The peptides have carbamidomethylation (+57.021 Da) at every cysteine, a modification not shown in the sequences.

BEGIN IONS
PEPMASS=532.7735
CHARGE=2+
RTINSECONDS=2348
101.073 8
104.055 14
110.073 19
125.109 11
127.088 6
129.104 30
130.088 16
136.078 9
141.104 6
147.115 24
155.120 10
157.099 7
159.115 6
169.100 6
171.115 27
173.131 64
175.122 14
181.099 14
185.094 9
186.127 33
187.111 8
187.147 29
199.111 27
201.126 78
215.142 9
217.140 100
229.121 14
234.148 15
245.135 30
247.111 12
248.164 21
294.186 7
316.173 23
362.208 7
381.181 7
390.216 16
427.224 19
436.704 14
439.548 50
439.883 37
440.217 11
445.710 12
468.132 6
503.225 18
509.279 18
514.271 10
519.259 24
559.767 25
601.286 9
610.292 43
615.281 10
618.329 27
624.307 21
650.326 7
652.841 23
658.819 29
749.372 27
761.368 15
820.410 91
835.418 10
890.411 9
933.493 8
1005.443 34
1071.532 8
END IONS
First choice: MIAMVEGSAR
Chance of being right: 99%
Next best: none close
Modifications: none; Molecular formula: C43H77N13O14S2; Mass error: +16.0 ppm; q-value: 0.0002; Measured neutral mass: 1063.532 Da
Peak assignments:
* 217.140 = a2
* 820.410 = y8
* 245.135 = b2
* 749.372 = y7
* 618.329 = y6
* 519.259 = y5
* 316.173 = b3
* 390.216 = y4
* 104.055 = immonium M
* 175.122 = y1
* 933.493 = y9

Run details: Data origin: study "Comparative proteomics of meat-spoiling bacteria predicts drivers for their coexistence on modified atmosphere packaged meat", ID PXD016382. Sample details: material: bacterial cells; medium: meat simulation medium; time: exponential growth phase. The peptides result from digestion with trypsin. Measured on Q Exactive HF-X (HCD).